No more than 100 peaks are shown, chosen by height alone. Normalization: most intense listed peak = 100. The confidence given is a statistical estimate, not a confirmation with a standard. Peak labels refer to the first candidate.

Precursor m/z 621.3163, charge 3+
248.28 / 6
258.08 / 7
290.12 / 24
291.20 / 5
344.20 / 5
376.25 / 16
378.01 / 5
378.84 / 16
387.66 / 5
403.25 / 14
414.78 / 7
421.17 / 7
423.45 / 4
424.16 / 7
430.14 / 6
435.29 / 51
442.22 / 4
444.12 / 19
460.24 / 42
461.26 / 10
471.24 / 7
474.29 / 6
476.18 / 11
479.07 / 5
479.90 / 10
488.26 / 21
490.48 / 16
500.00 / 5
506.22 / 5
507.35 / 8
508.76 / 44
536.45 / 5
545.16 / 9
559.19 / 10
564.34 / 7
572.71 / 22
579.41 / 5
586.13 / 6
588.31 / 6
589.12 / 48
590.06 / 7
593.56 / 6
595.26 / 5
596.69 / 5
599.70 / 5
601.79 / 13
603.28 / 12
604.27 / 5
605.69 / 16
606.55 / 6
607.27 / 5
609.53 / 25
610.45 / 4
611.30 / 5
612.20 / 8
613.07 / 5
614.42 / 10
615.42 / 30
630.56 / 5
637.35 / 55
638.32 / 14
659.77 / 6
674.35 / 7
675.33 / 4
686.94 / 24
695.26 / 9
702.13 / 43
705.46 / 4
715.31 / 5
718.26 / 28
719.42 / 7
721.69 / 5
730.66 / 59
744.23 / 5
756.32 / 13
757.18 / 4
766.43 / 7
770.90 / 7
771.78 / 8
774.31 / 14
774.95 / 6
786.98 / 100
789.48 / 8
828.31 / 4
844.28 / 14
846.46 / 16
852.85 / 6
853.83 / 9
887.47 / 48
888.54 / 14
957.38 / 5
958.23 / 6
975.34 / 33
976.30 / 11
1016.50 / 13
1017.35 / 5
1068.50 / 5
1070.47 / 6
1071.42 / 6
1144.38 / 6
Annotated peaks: 290.12 y2; 403.25 y3; 460.24 y4; 589.12 y5; 718.26 y6; 846.46 y7; 975.34 y8; 488.26 y8^2; 545.16 y9^2; 588.31 y10^2; 430.14 b2; 559.19 b3; 774.31 b5; 887.47 b6; 1016.50 b7; 508.76 b7^2; 572.71 b8^2; 637.35 b9^2; 702.13 b10^2; 730.66 b11^2; 786.98 b12^2; 844.28 b13^2; 756.32 b5-H2O; 615.42 prec-H2O^3; 461.26 y4 isotope; 590.06 y5 isotope; 719.42 y6 isotope; 757.18 b5-H2O isotope; 888.54 b6 isotope; 976.30 y8 isotope; 1017.35 b7 isotope
Potential peptides:
- [+229.1629]-SIEQSIEQEEGLN[+0.9840]R | very strong
Molecular formula: C74[13C]4H129N20[15N]O31 | Theoretical neutral mass: 1860.9268 Da | Precursor error: +0.2 ppm | Matched intensity: 57% | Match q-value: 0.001 | Order not fixed by the main ion series: S1-I2

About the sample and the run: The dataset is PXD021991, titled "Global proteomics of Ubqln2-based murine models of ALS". Organisms in this study: Homo sapiens and Mus musculus. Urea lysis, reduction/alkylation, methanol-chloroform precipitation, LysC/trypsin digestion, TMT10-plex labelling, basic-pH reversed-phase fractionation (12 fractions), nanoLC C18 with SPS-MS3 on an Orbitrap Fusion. Recorded for this sample: material: hippocampus; tmt channels: Ubqln2 knockout and wild type littermates mixed; method: TMT10-plex SPS-MS3, Orbitrap Fusion; fraction: 4. The peptides result from digestion with trypsin. The data were collected using CID fragmentation. Fragment m/z values are accurate only to about 0.5.